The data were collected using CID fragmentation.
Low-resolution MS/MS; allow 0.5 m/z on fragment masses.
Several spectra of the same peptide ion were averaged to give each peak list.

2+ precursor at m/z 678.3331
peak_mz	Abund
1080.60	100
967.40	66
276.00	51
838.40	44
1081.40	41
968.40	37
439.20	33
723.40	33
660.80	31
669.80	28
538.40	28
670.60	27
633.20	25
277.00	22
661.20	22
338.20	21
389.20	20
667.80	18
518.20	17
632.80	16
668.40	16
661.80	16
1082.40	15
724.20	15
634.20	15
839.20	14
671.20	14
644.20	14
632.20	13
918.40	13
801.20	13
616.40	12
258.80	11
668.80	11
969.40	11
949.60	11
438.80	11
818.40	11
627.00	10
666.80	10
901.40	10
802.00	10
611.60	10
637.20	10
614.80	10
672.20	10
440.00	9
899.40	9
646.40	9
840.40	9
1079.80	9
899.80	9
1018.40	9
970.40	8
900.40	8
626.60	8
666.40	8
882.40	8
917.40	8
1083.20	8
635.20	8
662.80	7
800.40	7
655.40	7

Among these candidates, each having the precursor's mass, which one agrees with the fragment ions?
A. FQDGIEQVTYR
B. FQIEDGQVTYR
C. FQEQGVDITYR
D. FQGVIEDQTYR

B, that is, FQIEDGQVTYR.

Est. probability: 99%
Peaks accounted for: 276.00 is b2 | 338.20 is y2 | 389.20 is b3 | 439.20 is y3 | 518.20 is b4 | 538.40 is y4 | 633.20 is b5 | 666.40 is y5 | 723.40 is y6 | 800.40 is b7-H2O | 818.40 is b7 | 838.40 is y7 | 899.40 is b8-H2O | 917.40 is b8 | 967.40 is y8 | 968.40 is y8 iso1 | 1018.40 is b9 | 1080.60 is y9 | 1081.40 is y9 iso1